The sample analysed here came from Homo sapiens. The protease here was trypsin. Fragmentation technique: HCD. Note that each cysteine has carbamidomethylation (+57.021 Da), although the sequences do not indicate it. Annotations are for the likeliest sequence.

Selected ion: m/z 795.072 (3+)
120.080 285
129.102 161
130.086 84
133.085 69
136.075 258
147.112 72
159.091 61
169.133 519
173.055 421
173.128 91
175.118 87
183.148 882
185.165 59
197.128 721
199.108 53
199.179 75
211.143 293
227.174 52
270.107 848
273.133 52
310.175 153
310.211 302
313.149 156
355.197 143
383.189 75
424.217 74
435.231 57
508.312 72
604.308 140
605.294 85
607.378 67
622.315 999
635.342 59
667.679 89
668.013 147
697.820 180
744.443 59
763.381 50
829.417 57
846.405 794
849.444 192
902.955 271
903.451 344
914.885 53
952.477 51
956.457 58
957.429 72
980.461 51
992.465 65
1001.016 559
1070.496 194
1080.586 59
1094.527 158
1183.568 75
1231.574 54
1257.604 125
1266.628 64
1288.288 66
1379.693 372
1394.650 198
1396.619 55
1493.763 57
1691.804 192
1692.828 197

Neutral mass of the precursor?
Using (m/z − 1.00728) × 3, the mass is 2382.194 Da.

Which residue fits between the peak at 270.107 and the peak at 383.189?
The observed gap, 113.082, agrees with the residue mass of leucine or isoleucine (L/I), 113.084.

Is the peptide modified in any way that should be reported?
Yes - carbamylation on the N-terminus.

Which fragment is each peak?
  147.112 y1+ +K
  310.175 y2+ +Y
  424.217 y3+ +N
  622.315 y5+ +PT
  849.444 y8+ +GGI
  1094.527 y10+ +NM
  1257.604 y11+ +Y
  1394.650 y12+ +H
  697.820 y12++
  1691.804 y15+ +PTV
  846.405 y15++
  902.955 y16++ +L
  952.477 y17++ +V
  1001.016 y18++ +P
  667.679 y18+++
  173.055 b1+ +(carb)-E
  270.107 b2+ +P
  383.189 b3+ +I
  129.102 y1-H2O+
  130.086 y1-NH3+
  604.308 y5-H2O+
  605.294 y5-NH3+
  355.197 a3+
  169.133 internal PV-CO
  183.148 internal PI-CO
  197.128 internal PV
  199.108 internal PT
  211.143 internal PI
  310.211 internal IPV
  313.149 internal PTN
  435.231 internal PTVH
  508.312 internal PVLPT
  607.378 internal PVLPTV
  136.075 imm(Y)
  668.013 y18+++ isotope
  903.451 y16++ isotope

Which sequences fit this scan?
(carb)-EPIPVLPTVHYNMGGIPTNYK
Match confidence: almost certain
Alternative assignments: none close